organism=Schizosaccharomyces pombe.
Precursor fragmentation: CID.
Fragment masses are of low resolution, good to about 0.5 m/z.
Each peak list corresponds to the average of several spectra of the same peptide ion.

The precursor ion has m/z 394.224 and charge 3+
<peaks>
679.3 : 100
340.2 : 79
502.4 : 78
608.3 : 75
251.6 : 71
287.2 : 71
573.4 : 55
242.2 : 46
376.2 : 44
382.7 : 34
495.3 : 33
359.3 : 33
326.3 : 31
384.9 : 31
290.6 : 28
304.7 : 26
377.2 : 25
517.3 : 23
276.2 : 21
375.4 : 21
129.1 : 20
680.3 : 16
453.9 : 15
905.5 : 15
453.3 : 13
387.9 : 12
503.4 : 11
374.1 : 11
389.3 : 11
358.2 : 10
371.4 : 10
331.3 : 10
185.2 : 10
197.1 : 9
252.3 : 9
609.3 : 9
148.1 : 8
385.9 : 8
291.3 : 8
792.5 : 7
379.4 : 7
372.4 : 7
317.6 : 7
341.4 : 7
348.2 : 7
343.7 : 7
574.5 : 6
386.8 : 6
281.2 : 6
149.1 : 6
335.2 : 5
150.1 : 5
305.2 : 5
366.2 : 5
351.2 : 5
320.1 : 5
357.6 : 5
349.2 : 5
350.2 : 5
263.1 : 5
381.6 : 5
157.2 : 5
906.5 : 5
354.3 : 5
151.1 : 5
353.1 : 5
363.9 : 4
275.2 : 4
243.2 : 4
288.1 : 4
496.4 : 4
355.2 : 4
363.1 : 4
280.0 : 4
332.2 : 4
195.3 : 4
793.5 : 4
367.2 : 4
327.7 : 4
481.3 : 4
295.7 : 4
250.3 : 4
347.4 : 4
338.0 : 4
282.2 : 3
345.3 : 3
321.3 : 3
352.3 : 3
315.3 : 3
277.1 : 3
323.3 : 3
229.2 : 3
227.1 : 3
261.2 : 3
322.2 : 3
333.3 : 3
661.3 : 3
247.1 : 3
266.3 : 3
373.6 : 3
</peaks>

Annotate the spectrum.
y1 +E	148.1
y2 +K	276.2
y3 +I	389.3
y4 +I	502.4
y4 2+	251.6
y5 +A	573.4
y5 2+	287.2
b4	495.3
b5 +L	608.3
b5 2+	304.7
b6 +A	679.3
b6 2+	340.2
b7 +I	792.5
b8 +I	905.5
b8 2+	453.3
b9 2+ +K	517.3
b6-H2O 2+	331.3
b7-H2O 2+	387.9
b4 isotope	496.4
y4 isotope	503.4
y5 isotope	574.5
b5 isotope	609.3
b6 isotope	680.3
b7 isotope	793.5
b8 isotope	906.5

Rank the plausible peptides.
DHELLAIIKE
Est. probability: 0.98

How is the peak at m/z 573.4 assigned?
At m/z 573.4 the ion is y5, which denotes the last 5 residues (AIIKE), charge 1+.

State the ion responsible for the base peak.
m/z 679.3 is due to b6, that is, the first 6 residues (DHELLA), charge 1+.

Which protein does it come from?
10 kDa heat shock protein, mitochondrial (hsp10, O59804), residues 95 to 104.